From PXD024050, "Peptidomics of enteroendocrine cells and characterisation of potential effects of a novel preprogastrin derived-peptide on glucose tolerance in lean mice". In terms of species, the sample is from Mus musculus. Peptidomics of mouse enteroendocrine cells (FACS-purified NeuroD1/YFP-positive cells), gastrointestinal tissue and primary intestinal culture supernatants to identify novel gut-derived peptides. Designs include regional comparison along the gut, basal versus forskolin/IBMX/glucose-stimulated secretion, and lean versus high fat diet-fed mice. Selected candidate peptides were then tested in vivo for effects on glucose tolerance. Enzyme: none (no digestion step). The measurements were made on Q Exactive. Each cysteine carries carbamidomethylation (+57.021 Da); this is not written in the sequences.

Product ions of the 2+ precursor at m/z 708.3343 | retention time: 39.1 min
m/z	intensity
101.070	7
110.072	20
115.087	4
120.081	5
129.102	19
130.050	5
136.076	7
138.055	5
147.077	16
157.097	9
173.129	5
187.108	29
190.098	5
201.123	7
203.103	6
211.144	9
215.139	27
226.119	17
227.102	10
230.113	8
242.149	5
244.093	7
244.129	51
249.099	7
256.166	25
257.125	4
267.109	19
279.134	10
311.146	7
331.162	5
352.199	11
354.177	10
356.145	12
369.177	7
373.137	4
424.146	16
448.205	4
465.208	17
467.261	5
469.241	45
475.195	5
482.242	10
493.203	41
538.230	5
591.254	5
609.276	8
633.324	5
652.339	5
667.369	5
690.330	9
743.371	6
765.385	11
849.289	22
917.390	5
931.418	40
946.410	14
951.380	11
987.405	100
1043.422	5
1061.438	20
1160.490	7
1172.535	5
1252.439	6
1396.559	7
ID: VGVVDGEKEGDSPQ
Assignment confidence: 99%
Monoisotopic mass: 1414.6576 Da | Error: -2.5 ppm | Bond coverage: 7 of 13 | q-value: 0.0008 | Taxon: Mus musculus | Neutral mass: 1414.654 Da | Order not shown by the fragments: V1-G2, G6-D11
Peaks accounted for: y1 (147.077), y2 (244.129), y3 (331.162), y9 (946.410), y10 (1061.438), b2 (157.097), b3 (256.166), b12 (1172.535), y1-NH3 (130.050), y2-H2O (226.119), y2-NH3 (227.102), y10-H2O (1043.422), a2 (129.102), imm(Q) (101.070)